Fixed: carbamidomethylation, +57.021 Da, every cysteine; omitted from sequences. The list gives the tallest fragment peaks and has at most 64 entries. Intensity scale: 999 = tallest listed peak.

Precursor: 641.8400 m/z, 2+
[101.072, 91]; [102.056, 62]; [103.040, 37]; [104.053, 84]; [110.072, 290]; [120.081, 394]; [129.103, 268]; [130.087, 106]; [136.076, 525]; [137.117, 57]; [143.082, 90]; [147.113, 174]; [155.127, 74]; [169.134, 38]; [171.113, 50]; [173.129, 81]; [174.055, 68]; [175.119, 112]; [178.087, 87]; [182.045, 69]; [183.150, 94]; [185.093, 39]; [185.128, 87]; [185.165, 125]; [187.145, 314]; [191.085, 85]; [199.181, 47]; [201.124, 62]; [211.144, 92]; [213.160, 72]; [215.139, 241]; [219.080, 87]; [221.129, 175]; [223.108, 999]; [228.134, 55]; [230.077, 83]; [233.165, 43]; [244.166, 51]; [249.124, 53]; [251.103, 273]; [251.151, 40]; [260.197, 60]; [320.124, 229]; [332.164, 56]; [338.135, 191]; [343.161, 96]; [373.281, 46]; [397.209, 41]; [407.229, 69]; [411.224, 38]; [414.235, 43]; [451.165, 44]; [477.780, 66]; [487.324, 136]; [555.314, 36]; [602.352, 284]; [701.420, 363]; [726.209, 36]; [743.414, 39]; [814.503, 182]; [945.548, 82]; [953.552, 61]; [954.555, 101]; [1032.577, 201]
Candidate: SYSMIVN[+0.9840]NLLK - 95%
Modifications: deamidation on N7
Molecular formula: C57H95N13O18S
Monoisotopic mass: 1281.6639 Da
Bonds covered: 9 of 10
Measured neutral mass: 1281.665 Da
What each peak is:
a2	223.108
immonium Y	136.076
y6	701.420
y5	602.352
b2	251.103
y1-H2O	129.103
b3-H2O	320.124
y9	1032.577
b3	338.135
y7	814.503
y1	147.113
y4	487.324
internal IV-CO	185.165
y1-NH3	130.087
internal N[+0.9840]NL	343.161
internal SM	219.080
internal SM-CO	191.085
immonium M	104.053
internal N[+0.9840]N	230.077
y8	945.548
internal IV	213.160
y2	260.197
internal SMI	332.164
internal NL	228.134
y3	373.281
b4-H2O	451.165

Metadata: The biological source of the sample is Homo sapiens. Sample details: strain: HEK293; material: cells; method: SILAC labelling; fraction: 10. For digestion, trypsin was used. The experiment used HCD for fragmentation.